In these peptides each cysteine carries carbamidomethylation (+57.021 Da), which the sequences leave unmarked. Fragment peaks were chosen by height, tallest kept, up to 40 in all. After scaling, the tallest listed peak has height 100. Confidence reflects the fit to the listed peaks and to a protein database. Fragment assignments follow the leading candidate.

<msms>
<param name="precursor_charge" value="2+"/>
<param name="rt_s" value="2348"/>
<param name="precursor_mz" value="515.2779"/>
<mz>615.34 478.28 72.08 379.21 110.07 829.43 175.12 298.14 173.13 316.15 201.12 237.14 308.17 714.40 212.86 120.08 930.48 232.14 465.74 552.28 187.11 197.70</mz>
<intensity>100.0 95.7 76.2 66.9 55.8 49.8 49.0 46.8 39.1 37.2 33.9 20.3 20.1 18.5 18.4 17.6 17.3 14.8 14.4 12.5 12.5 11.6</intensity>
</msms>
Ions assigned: 175.12 -> y1+ +R, 232.14 -> y2+ +G, 379.21 -> y3+ +F, 478.28 -> y4+ +V, 615.34 -> y5+ +H, 308.17 -> y5++, 829.43 -> y7+ +DV, 930.48 -> y8+ +T, 465.74 -> y8++, 201.12 -> b2+ +VT, 316.15 -> b3+ +D, 552.28 -> b5+ +VH, 298.14 -> b3-H2O+, 173.13 -> a2+, 237.14 -> internal VH, 72.08 -> immonium V, 110.07 -> immonium H, 120.08 -> immonium F
Candidates:
1. VTDVHVFGR (99%)
Mods: none | Formula: C46H72N14O13 | Monoisotopic mass: 1028.5403 Da | Precursor mass error: +0.9 ppm | Bond coverage: 8 of 8 | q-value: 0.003 | Precursor neutral mass: 1028.541 Da | Residues whose order the peaks leave open: none

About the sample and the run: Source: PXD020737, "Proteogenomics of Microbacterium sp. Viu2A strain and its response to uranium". The analysed material came from Microbacterium sp. Sample conditions: strain: Viu2A. The peptides come from proteins digested with trypsin. Acquisition instrument: Q Exactive HF.